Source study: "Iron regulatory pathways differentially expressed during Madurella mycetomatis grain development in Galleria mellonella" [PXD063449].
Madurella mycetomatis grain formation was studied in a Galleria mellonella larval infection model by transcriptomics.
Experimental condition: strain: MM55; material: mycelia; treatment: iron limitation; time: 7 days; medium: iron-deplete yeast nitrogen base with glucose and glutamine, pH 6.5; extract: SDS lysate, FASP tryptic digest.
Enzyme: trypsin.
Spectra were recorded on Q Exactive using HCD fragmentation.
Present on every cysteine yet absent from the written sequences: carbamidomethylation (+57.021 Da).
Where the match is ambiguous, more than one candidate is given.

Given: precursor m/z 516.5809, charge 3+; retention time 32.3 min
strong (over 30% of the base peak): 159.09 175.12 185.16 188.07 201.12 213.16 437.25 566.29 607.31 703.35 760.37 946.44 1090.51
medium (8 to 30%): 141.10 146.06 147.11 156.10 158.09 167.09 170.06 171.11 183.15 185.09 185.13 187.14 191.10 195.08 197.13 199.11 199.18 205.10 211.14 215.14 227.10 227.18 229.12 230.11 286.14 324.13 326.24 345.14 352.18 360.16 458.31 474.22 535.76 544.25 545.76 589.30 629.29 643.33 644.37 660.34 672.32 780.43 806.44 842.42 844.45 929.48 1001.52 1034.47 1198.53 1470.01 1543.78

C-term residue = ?
Residue: arginine (R).

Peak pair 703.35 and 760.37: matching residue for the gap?
The match is glycine (G): gap 57.02, residue mass 57.02.

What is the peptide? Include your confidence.
TQDIGSWGHEYVR (confident)

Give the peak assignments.
y1-NH3 158.09
W immonium 159.09
y1 175.12
b2 230.11
int. DIG 286.14
int. GHE 324.13
b3 345.14
y5(2+) 352.18
y3 437.25
y9(2+) 545.76
y4 566.29
y5 703.35
y6 760.37
y7 946.44
y9 1090.51

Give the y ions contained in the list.
y1, y3, y4, y5, y6, y7 and y9.

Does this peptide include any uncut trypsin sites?
No.